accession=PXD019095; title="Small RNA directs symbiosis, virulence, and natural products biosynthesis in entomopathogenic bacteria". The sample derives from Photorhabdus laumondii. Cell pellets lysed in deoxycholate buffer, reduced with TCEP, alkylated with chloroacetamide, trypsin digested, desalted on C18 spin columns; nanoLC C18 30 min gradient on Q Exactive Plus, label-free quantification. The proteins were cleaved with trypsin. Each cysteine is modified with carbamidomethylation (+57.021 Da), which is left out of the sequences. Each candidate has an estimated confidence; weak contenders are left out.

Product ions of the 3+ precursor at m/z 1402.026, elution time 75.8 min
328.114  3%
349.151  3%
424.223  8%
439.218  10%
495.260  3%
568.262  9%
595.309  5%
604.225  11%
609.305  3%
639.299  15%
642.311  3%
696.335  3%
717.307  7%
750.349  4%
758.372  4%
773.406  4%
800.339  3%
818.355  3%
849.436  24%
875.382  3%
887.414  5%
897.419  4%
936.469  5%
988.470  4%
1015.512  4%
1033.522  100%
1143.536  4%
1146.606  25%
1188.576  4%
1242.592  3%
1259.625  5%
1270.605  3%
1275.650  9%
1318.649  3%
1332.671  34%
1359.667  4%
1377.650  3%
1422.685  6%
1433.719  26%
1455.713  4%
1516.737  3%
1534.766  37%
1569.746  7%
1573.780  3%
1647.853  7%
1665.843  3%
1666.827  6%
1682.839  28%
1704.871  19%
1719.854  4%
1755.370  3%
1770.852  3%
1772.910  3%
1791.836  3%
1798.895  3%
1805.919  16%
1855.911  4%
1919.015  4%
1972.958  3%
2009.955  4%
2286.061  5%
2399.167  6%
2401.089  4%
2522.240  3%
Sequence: FIYANSAFYQLHNLPDDFEITGLTTGELPSPIAEYEK (prob. 0.99)
Chemical formula: C195H283N43O61
Share of listed intensity explained: 82%
Bonds covered: 24 of 36
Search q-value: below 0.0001
Protein match: PAS domain-containing protein (GPY51_04735, A0A6L9JJW5)
Position in protein: 35-71
Observed mass: 4203.056 Da
Stretches of unproven order: F1-Y3, A7-L11, P15-D17, F18-E19, P31-I32, Y35-K37
Fragment matches: 439.22 (y3), 568.26 (y4), 639.30 (y5), 849.44 (y7), 936.47 (y8), 1033.52 (y9), 1146.61 (y10), 1275.65 (y11), 1332.67 (y12), 1433.72 (y13), 1534.77 (y14), 1647.85 (y15), 1704.87 (y16), 1805.92 (y17), 1919.02 (y18), 2522.24 (y23), 424.22 (b3), 495.26 (b4), 609.31 (b5), 696.34 (b6), 1318.65 (b11), 1455.71 (b12), 1569.75 (b13), 1682.84 (b14), 2009.96 (b17), 2286.06 (b19), 1143.54 (b19(2+)), 1015.51 (y9-18), 750.35 (b7-17), 897.42 (b8-17), 1270.61 (b22-17(2+)), 1377.65 (b24-17(2+)), 328.11 (internal-PDD), 349.15 (internal-YAN), 595.31 (internal-PSPIAE), 604.23 (internal-PDDFE), 717.31 (internal-PDDFEI)